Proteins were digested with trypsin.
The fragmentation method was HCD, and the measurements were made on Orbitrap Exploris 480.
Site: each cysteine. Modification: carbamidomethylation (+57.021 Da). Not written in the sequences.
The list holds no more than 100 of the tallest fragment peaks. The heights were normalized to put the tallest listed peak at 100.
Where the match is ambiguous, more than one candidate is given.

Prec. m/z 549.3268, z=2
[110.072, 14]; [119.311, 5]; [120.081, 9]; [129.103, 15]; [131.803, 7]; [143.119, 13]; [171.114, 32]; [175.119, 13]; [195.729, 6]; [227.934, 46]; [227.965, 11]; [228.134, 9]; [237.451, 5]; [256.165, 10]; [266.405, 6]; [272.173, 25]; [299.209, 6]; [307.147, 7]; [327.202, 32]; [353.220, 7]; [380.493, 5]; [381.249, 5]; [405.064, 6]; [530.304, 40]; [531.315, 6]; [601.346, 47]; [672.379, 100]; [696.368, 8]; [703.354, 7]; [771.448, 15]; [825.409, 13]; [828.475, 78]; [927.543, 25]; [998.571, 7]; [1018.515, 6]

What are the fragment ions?
175.119 y_1 +R; 530.304 y_6; 601.346 y_7 +A; 672.379 y_8 +A; 771.448 y_9 +V; 828.475 y_10 +G; 927.543 y_11 +V; 998.571 y_12 +A; 171.114 b_2 +VA; 327.202 b_4 +VG; 143.119 a_2; 299.209 a_4; 228.134 internal-AVG; 256.165 internal-VGV

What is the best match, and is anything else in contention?
VAVGVAAGGAGLR
Certainty: 99%